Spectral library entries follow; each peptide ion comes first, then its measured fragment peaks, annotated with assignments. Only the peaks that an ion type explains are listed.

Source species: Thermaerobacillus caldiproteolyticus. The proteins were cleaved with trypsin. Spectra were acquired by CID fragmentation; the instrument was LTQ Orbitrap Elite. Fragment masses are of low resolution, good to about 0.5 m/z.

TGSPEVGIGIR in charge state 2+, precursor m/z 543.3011
246.1   92 b3+
288.3   28 y2+
345.2   210 y3+
420.9   968 y8++
444.2   35 a5+
455.4   752 y9-H2O++
458.3   40 y4+
464.4   343 y9++
472.2   40 b5+
515.3   227 y5+
516.4   63 y5+ 13C
534.4   999 parent-H2O++
553.2   27 b6-H2O+
571.3   67 b6+
610.3   18 b7-H2O+
614.4   120 y6+
615.4   46 y6+ 13C
628.3   18 b7+
723.4   31 b8-H2O+
741.4   77 b8+
742.4   20 b8+ 13C
840.5   339 y8+
841.5   111 y8+ 13C
927.6   24 y9+
Match probability: 99%

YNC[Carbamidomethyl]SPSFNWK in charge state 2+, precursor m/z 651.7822
261.0   72 b2-NH3+
278.1   241 b2+
333.2   58 y2+
421.1   46 b3-NH3+
438.2   214 b3+
447.2   168 y3+
448.2   56 y3+ 13C
507.2   62 b4-H2O+
508.2   64 b4-NH3+
513.3   141 y8++
525.2   124 b4+
570.4   120 y9++
594.4   51 y4+
642.7   209 parent-H2O++
681.4   57 y5+
778.4   999 y6+
779.4   407 y6+ 13C
839.4   35 b7-NH3+
847.5   32 y7-H2O+
856.4   38 b7+
865.5   690 y7+
866.5   287 y7+ 13C
1025.5   576 y8+
1026.5   297 y8+ 13C
1156.5   42 b9+
1157.5   31 b9+ 13C
Match probability: 99%

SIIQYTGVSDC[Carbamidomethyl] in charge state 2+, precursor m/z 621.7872
201.2   60 b2+
294.0   95 y2+
314.1   104 b3+
381.1   394 y3+
442.2   129 b4+
537.1   458 y5+
587.2   89 b5-H2O+
605.3   585 b5+
606.4   126 b5+ 13C
613.0   999 parent-H2O++
638.2   755 y6+
639.3   77 y6+ 13C
706.3   324 b6+
801.2   457 y7+
802.3   72 y7+ 13C
844.4   212 b8-H2O+
862.5   586 b8+
863.5   163 b8+ 13C
929.3   252 y8+
949.5   95 b9+
1064.5   63 b10+
Match probability: 99%